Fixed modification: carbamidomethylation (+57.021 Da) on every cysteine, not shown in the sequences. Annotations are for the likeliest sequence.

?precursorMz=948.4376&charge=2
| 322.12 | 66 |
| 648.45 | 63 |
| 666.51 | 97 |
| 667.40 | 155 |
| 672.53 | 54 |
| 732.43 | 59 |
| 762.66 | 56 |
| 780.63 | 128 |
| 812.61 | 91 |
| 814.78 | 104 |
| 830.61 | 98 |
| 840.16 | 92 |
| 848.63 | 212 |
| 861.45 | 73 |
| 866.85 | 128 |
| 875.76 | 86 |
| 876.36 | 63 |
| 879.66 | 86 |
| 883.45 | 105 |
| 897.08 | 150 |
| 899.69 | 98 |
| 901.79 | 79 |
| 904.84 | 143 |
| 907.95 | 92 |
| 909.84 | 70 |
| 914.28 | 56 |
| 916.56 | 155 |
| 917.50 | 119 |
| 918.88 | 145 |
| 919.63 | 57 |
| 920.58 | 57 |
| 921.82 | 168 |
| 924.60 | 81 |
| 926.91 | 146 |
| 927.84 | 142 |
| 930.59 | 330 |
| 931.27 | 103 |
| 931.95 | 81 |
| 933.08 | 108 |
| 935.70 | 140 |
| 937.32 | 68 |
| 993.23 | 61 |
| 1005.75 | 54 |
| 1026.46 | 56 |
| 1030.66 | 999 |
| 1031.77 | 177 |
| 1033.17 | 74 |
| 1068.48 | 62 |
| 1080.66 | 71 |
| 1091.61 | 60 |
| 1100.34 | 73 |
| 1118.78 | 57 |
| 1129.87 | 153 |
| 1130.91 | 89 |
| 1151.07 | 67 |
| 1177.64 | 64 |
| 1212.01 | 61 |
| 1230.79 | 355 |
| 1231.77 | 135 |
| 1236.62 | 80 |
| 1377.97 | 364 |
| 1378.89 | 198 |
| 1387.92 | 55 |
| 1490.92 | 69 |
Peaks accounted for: 648.45 (b7-18), 666.51 (b7), 667.40 (y5), 762.66 (y6-18), 780.63 (y6), 848.63 (b9-18), 866.85 (b9), 935.70 (b10-18), 1030.66 (y8), 1031.77 (y8 M+1), 1129.87 (y9), 1130.91 (y9 M+1), 1212.01 (b12-18), 1230.79 (y10), 1231.77 (y10 M+1), 1377.97 (y11), 1378.89 (y11 M+1), 1490.92 (y12)
Best candidate: SSSSGLFTVSYLDDDFR [high]
Molecular formula: C83H122N20O31
Calculated monoisotopic mass: 1894.8585 Da
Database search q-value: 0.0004
Observed mass: 1894.861 Da
Residues whose order the peaks leave open: S1-G5, S10-Y11, D13-R17

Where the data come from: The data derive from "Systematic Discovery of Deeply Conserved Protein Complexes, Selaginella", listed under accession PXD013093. The specimen is from Selaginella moellendorffii. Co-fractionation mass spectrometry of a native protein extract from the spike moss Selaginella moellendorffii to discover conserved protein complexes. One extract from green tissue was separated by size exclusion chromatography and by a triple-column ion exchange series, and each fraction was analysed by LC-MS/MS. Conditions of this sample: run type: fraction series; material: green tissue; extract: native protein extract, size exclusion chromatography; fraction: SEC fraction 33. The protein sample was treated with trypsin for digestion. MS instrument: Orbitrap Fusion Lumos. MS2 resolution: low (0.5 m/z tolerance).